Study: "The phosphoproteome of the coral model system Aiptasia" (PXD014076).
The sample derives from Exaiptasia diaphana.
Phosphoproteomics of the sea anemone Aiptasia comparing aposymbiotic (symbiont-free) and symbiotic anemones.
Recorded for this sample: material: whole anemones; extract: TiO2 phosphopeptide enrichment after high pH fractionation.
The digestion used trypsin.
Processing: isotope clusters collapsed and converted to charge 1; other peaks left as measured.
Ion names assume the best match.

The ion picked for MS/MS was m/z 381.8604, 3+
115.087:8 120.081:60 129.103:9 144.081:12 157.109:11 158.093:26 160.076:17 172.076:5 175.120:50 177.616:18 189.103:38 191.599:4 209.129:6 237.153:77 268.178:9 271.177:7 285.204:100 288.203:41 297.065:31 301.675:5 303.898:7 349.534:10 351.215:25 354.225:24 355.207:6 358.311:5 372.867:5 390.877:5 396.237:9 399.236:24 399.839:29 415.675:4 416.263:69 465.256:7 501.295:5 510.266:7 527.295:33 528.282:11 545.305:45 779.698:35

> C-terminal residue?
That is arginine (R).

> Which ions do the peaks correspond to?
- imm. F, 120.081
- y1-H2O, 157.109
- y1-NH3, 158.093
- y1, 175.120
- b3-H3PO4²⁺, 177.616
- b2-NH3, 268.178
- y2-NH3, 271.177
- b2, 285.204
- y2, 288.203
- b3-H3PO4, 354.225
- y3-NH3, 399.236
- y3, 416.263
- b4-H3PO4, 501.295
- y4-H2O, 527.295
- y4-NH3, 528.282
- y4, 545.305

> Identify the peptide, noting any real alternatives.
RKS[Phospho]FEQLR [99%]

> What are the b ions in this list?
b2.

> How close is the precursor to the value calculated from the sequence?
Error -0.3 ppm vs. calculated m/z 381.8605.